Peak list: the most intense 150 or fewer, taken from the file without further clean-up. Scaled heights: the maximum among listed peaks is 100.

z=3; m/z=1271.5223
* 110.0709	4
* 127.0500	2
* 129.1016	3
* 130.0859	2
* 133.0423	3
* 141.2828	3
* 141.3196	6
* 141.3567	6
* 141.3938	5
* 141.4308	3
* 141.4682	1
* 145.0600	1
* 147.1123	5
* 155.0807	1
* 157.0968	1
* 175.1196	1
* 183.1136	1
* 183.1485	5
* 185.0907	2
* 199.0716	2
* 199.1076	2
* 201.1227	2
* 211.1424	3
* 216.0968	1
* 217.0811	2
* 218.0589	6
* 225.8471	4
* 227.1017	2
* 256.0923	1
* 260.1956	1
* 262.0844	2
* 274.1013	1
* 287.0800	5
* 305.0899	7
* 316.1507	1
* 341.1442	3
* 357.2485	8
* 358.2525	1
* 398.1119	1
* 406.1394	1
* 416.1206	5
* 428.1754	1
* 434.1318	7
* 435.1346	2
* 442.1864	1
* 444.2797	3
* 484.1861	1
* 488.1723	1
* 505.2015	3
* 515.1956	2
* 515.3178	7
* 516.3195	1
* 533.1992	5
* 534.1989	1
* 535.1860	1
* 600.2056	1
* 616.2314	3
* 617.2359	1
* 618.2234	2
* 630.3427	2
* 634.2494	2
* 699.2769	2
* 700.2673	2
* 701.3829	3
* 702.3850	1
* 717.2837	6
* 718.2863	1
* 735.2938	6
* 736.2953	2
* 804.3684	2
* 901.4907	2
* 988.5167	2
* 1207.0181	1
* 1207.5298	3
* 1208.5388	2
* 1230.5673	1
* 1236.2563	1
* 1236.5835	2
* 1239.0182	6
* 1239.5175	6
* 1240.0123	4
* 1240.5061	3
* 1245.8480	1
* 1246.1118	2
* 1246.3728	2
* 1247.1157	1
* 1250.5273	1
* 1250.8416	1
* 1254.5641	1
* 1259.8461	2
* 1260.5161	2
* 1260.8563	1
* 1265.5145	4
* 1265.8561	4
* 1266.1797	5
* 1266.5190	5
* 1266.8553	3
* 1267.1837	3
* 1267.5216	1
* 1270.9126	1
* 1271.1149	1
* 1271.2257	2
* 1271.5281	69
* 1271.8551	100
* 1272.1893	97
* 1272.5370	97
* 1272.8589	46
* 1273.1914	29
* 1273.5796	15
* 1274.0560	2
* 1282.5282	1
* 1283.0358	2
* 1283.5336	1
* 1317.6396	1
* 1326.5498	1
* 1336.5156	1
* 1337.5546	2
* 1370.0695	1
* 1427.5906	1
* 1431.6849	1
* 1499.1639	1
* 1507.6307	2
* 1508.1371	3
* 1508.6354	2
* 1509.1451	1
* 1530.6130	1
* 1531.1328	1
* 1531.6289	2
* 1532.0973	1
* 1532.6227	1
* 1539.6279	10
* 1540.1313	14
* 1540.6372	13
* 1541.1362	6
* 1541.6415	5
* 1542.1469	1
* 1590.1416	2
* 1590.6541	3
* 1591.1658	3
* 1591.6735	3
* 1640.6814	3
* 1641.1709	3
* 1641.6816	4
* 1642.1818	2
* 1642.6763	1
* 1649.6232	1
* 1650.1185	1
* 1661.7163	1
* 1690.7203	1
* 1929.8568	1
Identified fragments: 147.11 y1, 260.20 y2, 357.25 y3, 444.28 y4, 515.32 y5, 630.34 y6, 701.38 y7, 901.49 y9, 988.52 y10, 1317.64 y13, 1431.68 y14, 1929.86 y18, 1239.02 y23^2+, 1282.53 y24^2+, 1539.63 y29^2+, 1590.14 y30^2+, 1640.68 y31^2+, 218.06 b2, 305.09 b3, 434.13 b4, 533.20 b5, 634.25 b6, 735.29 b7, 1336.52 b13, 1649.62 b31^2+, 129.10 y1-H2O, 130.09 y1-NH3, 1207.02 y23-CH4SO^2+, 1250.53 y24-CH4SO^2+, 1507.63 y29-CH4SO^2+, 1530.61 y29-H2O^2+, 287.08 b3-H2O, 416.12 b4-H2O, 515.20 b5-H2O, 616.23 b6-H2O, 717.28 b7-H2O, 133.04 a1, 406.14 a4, 505.20 a5, 1265.51 precursor-H2O^3+, 127.05 int GS-H2O, 145.06 int GS, 155.08 int PG, 157.10 int SP-CO, 183.11 int VT-H2O, 183.15 int PI-CO, 185.09 int SP, 199.07 int SE-H2O, 199.11 int TP, 201.12 int VT, 211.14 int PI, 216.10 int QS, 217.08 int SE, 227.10 int PE, 256.09 int GSE-H2O, 274.10 int GSE, 316.15 int SEV, 341.14 int PEN, 428.18 int PENS, 110.07 imm. H, 358.25 y3 iso1, 435.13 b4 iso1, 516.32 y5 iso1, 534.20 b5 iso1, 617.24 b6-H2O iso1, 702.39 y7 iso1, 718.29 b7-H2O iso1, 736.30 b7 iso1, 1207.53 y23-CH4SO^2+ iso1, 1239.52 y23^2+ iso1, 1240.01 y23^2+ iso2, 1240.51 y23^2+ iso3, 1265.86 precursor-H2O^3+ iso1, 1266.18 precursor-H2O^3+ iso2, 1266.52 precursor-H2O^3+ iso3, 1283.04 y24^2+ iso1, 1283.53 y24^2+ iso2, 1508.14 y29-CH4SO^2+ iso1, 1508.64 y29-CH4SO^2+ iso2, 1509.15 y29-CH4SO^2+ iso3, 1540.13 y29^2+ iso1, 1540.64 y29^2+ iso2, 1541.14 y29^2+ iso3, 1590.65 y30^2+ iso1, 1591.17 y30^2+ iso2, 1591.67 y30^2+ iso3, 1641.17 y31^2+ iso1, 1641.68 y31^2+ iso2, 1642.18 y31^2+ iso3, 1650.12 b31^2+ iso1
Proposed peptide: C(cam)GSEVTTPENSSSPGM(ox)MDMHDDNSNQSSIADASPIK
How sure: tentative
Lower-ranked matches: C(cam)GSEVTTPENSSSPGMM(ox)DMHDDNSNQSSIADASPIK [doubtful]; C(cam)GSEVTTPENSSSPGMMDM(ox)HDDNSNQSSIADASPIK [doubtful]; C(cam)GSEVTTPENSSSP(ox)GMMDMHDDNSNQSSIADASPIK [doubtful]
Protein match: B-cell CLL/lymphoma 7 protein family member A (BCL7A, Q4VC05)
Protein positions: 71-106
Observed mass: 3811.545 Da

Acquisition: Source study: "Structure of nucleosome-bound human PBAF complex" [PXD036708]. The sample was sourced from Homo sapiens. Sample details: strain: Expi293F; material: purified recombinant PBAF complex bound to acetylated nucleosome; treatment: DSS cross-linking with ADP-BeF3. The proteins had been digested by trypsin. Fragmentation was carried out by HCD, with Q Exactive as the instrument.